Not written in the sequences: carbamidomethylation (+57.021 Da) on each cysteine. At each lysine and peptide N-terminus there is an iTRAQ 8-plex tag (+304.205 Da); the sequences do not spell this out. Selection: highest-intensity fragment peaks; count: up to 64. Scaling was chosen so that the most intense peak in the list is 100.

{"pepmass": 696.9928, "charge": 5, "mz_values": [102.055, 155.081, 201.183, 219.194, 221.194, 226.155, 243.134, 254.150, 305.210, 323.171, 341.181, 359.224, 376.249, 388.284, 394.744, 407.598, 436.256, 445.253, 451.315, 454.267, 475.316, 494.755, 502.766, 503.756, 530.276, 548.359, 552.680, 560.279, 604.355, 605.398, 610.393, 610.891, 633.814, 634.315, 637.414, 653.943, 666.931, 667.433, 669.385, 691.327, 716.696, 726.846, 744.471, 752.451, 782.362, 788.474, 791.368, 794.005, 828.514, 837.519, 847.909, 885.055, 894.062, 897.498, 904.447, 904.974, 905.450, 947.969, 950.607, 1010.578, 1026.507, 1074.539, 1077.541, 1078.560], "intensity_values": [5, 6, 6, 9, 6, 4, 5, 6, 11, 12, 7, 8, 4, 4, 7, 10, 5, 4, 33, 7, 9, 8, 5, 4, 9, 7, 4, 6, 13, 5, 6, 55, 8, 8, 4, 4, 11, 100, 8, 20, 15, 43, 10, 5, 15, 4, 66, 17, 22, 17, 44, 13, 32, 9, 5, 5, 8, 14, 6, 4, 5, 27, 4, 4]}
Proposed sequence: AVELAKLPGVSLIEADFDDHDSVK
Confidence in the match: firm, 99%
Modified residues: only the fixed ones; Calculated monoisotopic mass: 3479.9280 Da; Explained intensity: 79%; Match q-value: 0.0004; Source protein: NmrA-like domain-containing protein (PTTT1_LOCUS7629, A0A8J9S3J2); Taxon: Phaeodactylum tricornutum; Precursor neutral mass: 3479.928 Da
Peak identities: 451.32 y1, 637.41 y3, 752.45 y4, 445.25 y5(2+), 502.77 y6(2+), 560.28 y7(2+), 633.81 y8(2+), 691.33 y9(2+), 726.85 y10(2+), 791.37 y11(2+), 847.91 y12(2+), 904.45 y13(2+), 947.97 y14(2+), 1074.54 y17(2+), 716.70 y17(3+), 376.25 b1, 475.32 b2, 604.36 b3, 788.47 b5, 610.89 b6(2+), 667.43 b7(2+), 744.47 b9(2+), 794.01 b10(2+), 837.52 b11(2+), 894.06 b12(2+), 950.61 b13(2+), 782.36 y11-H2O(2+), 828.51 b11-H2O(2+), 885.06 b12-H2O(2+), 155.08 internal-PG, 243.13 internal-EL, 254.15 internal-PGV, 341.18 internal-PGVS, 454.27 internal-PGVSL, 102.06 immonium E, 305.21 intact tag, 634.32 y8(2+) iso1

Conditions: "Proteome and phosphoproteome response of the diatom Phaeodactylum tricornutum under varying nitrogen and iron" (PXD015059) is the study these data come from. The sample was taken from Phaeodactylum tricornutum. Experimental condition: material: cells. The enzyme used for digestion was trypsin. Mass spectrometer used: LTQ Orbitrap Velos.